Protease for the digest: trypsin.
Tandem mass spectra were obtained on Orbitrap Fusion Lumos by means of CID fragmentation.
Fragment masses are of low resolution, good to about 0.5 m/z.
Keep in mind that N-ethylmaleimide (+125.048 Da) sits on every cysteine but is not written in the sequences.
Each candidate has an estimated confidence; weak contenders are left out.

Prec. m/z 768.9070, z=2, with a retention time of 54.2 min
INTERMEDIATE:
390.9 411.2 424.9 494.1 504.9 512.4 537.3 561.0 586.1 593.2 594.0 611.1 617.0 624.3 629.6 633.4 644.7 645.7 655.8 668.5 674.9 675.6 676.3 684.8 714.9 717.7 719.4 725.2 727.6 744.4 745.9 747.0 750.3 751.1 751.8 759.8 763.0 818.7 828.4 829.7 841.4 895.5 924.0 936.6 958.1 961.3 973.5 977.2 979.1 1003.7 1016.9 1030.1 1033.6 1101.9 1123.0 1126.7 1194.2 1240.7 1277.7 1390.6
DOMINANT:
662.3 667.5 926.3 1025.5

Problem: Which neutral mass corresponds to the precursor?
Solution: Evaluating 2 × (m/z − 1.00728) gives 1535.799 Da.

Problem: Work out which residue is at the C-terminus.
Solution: K (lysine).

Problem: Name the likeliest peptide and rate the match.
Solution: PAQNTVYTTGIMLK
Assignment confidence: 0.99
Competing matches: none close

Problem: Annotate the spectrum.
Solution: 411.2: b(4) | 494.1: b(5)-H2O | 512.4: b(5) | 593.2: b(6)-H2O | 594.0: b(6)-H2O M+1 | 611.1: b(6) | 662.3: y(6) | 684.8: y(12)++ | 759.8: prec-H2O++ | 926.3: y(8) | 1025.5: y(9) | 1033.6: b(10) | 1126.7: y(10) | 1240.7: y(11) | 1277.7: b(12) | 1390.6: b(13)